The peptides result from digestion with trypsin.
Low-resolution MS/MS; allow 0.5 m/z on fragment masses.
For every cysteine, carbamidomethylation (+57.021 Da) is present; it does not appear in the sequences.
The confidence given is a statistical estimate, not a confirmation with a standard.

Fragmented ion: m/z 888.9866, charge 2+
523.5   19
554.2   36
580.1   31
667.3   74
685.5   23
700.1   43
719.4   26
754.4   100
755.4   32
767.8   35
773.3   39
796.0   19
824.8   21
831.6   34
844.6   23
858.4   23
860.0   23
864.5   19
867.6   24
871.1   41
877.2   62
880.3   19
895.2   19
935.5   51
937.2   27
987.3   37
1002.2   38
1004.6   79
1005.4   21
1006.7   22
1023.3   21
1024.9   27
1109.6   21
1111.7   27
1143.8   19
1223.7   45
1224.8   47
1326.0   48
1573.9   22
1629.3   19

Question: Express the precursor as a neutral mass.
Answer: M = (m/z − 1.00728) × 2 = 1775.959 Da.

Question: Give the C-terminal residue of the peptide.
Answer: Lysine (K).

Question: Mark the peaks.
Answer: y5 at 523.5 | y6 +G at 580.1 | y8 +SS at 754.4 | y13 at 1223.7 | b6 at 554.2 | b9 +LLD at 895.2 | b11 +GA at 1023.3 | b10-NH3 at 935.5 | b11-NH3 at 1006.7 | a9 at 867.6 | y7 or b7 at 667.3 | b17 or y17-H2O at 1573.9 | y8 13C at 755.4

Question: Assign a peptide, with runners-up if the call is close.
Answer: {"GQAIAILLDGASSGAFTGK": "99%"}